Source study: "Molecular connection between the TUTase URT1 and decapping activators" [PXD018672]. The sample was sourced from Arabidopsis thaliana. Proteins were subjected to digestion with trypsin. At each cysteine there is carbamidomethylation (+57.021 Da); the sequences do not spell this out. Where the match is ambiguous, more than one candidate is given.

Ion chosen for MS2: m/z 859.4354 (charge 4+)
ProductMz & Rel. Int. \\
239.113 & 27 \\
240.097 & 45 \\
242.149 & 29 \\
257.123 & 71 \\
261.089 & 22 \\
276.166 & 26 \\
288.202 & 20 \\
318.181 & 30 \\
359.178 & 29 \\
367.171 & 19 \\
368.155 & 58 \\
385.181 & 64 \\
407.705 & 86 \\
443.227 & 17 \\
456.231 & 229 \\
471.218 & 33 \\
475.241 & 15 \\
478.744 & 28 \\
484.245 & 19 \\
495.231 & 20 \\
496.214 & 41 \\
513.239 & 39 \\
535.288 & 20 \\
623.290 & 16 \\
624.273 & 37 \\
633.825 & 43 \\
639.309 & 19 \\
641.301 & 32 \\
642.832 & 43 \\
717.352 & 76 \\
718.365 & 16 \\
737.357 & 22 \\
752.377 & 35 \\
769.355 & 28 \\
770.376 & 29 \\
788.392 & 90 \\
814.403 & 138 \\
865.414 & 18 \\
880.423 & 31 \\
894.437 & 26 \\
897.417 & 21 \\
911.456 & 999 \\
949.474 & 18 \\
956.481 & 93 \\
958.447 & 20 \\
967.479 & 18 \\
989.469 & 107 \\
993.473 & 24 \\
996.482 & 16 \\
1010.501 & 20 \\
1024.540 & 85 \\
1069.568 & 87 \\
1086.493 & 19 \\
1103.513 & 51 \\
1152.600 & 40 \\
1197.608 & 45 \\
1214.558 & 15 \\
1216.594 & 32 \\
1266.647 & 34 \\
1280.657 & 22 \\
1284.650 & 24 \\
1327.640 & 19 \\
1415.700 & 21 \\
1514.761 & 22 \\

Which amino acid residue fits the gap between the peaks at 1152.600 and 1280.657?
The spacing comes out at 128.057. That corresponds to glutamine (Q), residue mass 128.059.

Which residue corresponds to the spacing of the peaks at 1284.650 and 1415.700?
Here the gap is 131.050, a match for methionine (M) with its residue mass of 131.040.

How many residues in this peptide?
Residue count: 31.

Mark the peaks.
- y2, 276.166
- y6, 717.352
- y6++, 359.178
- y7, 814.403
- y7++, 407.705
- y8, 911.456
- y8++, 456.231
- y9, 1024.540
- y10, 1152.600
- y11, 1280.657
- b3, 318.181
- b8, 788.392
- b10, 956.481
- b11, 1069.568
- b13, 1284.650
- b14, 1415.700
- b15, 1514.761
- y8-NH3, 894.437
- b8-H2O, 770.376
- b13-H2O, 1266.647
- internal-IQ, 242.149
- internal-QQ, 257.123
- internal-QQQ, 385.181
- internal-PGTTN, 471.218
- internal-QQQQ, 513.239

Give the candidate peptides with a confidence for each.
LGFPGTTNPAIQSMVQQQQQQQLPPPQSETR
ID confidence: very high, 99%

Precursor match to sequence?
Error +2.2 ppm vs. calculated m/z 859.4335.